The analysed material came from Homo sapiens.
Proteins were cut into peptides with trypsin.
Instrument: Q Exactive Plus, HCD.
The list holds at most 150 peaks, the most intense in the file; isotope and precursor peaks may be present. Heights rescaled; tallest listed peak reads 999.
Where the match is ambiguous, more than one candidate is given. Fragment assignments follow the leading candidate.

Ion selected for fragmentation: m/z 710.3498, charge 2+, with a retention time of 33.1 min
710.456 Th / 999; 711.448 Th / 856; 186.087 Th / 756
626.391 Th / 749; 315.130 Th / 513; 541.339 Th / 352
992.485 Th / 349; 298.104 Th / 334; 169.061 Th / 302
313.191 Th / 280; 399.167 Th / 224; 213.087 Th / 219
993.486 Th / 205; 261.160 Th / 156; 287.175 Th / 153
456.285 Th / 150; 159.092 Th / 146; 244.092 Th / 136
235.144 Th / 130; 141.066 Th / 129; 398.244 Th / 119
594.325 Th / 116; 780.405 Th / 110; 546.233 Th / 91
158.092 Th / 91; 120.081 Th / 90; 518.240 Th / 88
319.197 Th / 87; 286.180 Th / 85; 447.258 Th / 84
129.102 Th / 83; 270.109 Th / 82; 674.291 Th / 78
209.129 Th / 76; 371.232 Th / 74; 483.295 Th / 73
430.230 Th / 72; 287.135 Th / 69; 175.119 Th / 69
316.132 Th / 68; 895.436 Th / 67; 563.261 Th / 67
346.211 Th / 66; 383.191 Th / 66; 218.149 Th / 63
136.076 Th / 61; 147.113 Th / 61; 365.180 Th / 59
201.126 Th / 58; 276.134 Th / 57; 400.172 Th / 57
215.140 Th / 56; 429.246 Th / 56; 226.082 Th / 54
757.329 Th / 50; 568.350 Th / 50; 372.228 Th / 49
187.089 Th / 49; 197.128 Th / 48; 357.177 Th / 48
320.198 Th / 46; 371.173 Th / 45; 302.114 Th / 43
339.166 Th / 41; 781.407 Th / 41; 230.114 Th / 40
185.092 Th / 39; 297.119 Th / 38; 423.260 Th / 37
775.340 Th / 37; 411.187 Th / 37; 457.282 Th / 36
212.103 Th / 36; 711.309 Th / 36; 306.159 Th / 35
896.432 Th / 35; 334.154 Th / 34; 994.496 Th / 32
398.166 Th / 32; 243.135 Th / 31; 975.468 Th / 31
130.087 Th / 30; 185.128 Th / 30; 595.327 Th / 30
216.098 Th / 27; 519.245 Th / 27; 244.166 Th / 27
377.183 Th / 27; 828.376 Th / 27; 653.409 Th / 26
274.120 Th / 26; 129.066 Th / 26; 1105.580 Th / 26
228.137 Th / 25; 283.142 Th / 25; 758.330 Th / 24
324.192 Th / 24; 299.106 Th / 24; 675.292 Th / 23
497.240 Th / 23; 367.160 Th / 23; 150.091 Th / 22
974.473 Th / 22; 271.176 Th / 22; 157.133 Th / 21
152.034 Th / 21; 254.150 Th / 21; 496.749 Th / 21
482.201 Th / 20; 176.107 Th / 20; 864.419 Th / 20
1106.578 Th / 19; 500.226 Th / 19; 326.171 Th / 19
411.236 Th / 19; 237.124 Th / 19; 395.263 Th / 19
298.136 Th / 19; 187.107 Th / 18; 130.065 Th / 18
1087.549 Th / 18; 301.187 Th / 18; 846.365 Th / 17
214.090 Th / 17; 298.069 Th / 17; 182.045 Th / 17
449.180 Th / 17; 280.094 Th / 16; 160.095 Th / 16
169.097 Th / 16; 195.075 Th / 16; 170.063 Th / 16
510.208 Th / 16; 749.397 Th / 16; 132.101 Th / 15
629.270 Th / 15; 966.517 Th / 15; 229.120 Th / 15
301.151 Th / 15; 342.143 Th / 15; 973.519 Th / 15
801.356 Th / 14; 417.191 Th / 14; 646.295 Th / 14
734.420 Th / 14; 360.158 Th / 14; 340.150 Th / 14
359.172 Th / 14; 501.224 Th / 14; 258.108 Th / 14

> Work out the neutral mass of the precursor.
1418.685 Da, i.e. (m/z − 1.00728) × 2.

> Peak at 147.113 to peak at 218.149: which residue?
A gap of 71.036 fits alanine (A), residue mass 71.037.

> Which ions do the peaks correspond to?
[(147.113, "y1"), (218.149, "y2"), (319.197, "y3"), (447.258, "y4"), (594.325, "y5"), (780.405, "y6"), (895.436, "y7"), (992.485, "y8"), (496.749, "y8(2+)"), (186.087, "b2"), (315.130, "b3"), (129.102, "y1-H2O"), (130.087, "y1-NH3"), (201.126, "y2-NH3"), (301.187, "y3-H2O"), (429.246, "y4-H2O"), (430.230, "y4-NH3"), (974.473, "y8-H2O"), (1087.549, "y9-H2O"), (169.061, "b2-NH3"), (297.119, "b3-H2O"), (298.104, "b3-NH3"), (411.187, "b4-NH3"), (158.092, "a2"), (287.135, "a3"), (185.092, "int PD-CO"), (212.103, "int QT-H2O"), (213.087, "int PD"), (215.140, "int EL-CO"), (216.098, "int NE-CO"), (226.082, "int NE-H2O"), (230.114, "int QT"), (243.135, "int EL"), (244.092, "int NE"), (274.120, "int DW-CO"), (276.134, "int FQ"), (283.142, "int QTA-H2O"), (301.151, "int QTA"), (302.114, "int DW"), (306.159, "int WF-CO"), (326.171, "int LPD"), (334.154, "int WF"), (339.166, "int NEL-H2O"), (357.177, "int NEL"), (359.172, "int FQT-H2O"), (377.183, "int FQT"), (399.167, "int PDW"), (449.180, "int DWF"), (546.233, "int PDWF"), (563.261, "int WFQT"), (674.291, "int PDWFQ"), (775.340, "int PDWFQT"), (120.081, "imm(F)"), (159.092, "imm(W)"), (160.095, "imm(W) 13C"), (170.063, "b2-NH3 13C"), (187.089, "b2 13C"), (214.090, "int PD 13C"), (299.106, "b3-NH3 13C"), (316.132, "b3 13C"), (400.172, "int PDW 13C"), (595.327, "y5 13C"), (675.292, "int PDWFQ 13C"), (781.407, "y6 13C"), (896.432, "y7 13C"), (993.486, "y8 13C"), (994.496, "y8 13C2")]

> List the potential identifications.
ANELPDWFQTAK
Match confidence: high, 99%

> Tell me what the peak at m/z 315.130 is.
You are looking at b3 at m/z 315.130, which corresponds to the first 3 residues (ANE), charge 1+.